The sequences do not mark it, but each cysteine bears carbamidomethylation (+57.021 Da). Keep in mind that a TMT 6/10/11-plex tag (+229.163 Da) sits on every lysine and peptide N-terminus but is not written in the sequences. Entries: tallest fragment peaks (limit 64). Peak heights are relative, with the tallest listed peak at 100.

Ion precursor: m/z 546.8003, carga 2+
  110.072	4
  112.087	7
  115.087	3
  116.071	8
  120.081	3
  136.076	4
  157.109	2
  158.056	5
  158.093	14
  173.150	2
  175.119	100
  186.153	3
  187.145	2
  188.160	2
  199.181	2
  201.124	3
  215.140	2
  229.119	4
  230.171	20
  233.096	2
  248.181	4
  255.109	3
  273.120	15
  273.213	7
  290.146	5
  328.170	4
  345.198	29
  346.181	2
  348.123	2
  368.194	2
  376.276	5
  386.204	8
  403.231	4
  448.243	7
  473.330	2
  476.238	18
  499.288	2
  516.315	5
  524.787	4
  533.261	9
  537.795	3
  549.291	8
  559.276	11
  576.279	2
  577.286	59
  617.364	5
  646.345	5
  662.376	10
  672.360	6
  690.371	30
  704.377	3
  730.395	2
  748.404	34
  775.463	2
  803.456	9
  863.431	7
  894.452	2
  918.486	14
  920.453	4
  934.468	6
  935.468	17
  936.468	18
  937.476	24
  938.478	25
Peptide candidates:
- N[Deamidated]MTILN[Deamidated]R	99%
Modified residues: deamidation on N1 and deamidation on N6
Formula: C43[13C]4H82N11[15N]O15S
Precursor mass error: +1.2 ppm
Share of listed intensity explained: 71%
Protein match: T-cell immunomodulatory protein (Itfg1, Q99KW9)
Location: 145-151
Organism: Mus musculus
Residues the ladder does not order: none
Marked peaks: {"175.119": "y1", "290.146": "y2", "403.231": "y3", "516.315": "y4", "617.364": "y5", "748.404": "y6", "345.198": "b1", "476.238": "b2", "577.286": "b3", "690.371": "b4", "803.456": "b5", "918.486": "b6", "157.109": "y1-H2O", "158.093": "y1-NH3", "273.120": "y2-NH3", "386.204": "y3-NH3", "499.288": "y4-NH3", "730.395": "y6-H2O", "559.276": "b3-H2O", "672.360": "b4-H2O", "448.243": "a2", "549.291": "a3", "662.376": "a4", "775.463": "a5", "537.795": "precursor-H2O^2", "187.145": "internal-TI-CO", "201.124": "internal-LN[Deamidated]-CO", "215.140": "internal-TI", "229.119": "internal-LN[Deamidated]", "233.096": "internal-MT", "328.170": "internal-MTI-H2O", "346.181": "internal-MTI", "112.087": "Imm-R-NH3", "230.171": "cleaved tag"}

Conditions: The sample analysed here came from Mus musculus.